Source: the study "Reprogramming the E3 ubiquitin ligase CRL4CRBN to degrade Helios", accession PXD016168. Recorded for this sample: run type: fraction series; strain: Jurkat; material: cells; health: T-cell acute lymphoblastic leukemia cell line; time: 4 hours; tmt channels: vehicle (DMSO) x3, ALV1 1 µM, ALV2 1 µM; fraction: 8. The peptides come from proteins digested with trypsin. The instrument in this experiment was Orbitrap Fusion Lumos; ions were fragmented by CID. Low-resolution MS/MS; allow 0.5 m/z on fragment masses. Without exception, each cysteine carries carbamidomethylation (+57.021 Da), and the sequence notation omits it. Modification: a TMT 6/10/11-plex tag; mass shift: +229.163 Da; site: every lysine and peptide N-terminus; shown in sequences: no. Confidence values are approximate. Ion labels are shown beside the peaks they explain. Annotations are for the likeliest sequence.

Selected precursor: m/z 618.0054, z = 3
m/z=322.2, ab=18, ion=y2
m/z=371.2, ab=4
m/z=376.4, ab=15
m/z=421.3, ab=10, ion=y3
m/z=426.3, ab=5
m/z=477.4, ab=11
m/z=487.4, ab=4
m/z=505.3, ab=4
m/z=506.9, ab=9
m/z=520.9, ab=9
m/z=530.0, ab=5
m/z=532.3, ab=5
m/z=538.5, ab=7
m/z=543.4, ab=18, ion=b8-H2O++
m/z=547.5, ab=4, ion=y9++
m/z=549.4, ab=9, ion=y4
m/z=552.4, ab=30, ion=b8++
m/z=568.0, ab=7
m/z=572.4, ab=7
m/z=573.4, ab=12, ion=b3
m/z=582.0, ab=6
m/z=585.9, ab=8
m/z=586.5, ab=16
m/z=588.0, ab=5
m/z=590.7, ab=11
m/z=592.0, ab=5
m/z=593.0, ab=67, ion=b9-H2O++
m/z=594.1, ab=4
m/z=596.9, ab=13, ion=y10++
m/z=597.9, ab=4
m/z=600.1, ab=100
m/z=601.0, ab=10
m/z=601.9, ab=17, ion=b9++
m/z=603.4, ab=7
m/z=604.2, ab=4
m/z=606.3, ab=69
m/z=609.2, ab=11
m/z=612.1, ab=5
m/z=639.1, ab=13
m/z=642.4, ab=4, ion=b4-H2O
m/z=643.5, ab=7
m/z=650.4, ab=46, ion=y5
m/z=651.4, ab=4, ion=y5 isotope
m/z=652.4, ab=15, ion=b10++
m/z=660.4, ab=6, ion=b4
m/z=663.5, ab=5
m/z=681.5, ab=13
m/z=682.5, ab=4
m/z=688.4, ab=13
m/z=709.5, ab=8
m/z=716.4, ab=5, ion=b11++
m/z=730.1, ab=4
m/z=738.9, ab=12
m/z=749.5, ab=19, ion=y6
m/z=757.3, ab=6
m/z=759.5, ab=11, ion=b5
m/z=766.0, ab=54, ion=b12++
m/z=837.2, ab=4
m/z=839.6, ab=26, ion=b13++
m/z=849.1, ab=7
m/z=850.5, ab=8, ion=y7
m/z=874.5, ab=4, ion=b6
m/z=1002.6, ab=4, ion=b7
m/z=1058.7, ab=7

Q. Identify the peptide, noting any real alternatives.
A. ETISVDQTVTQVFR [almost certain]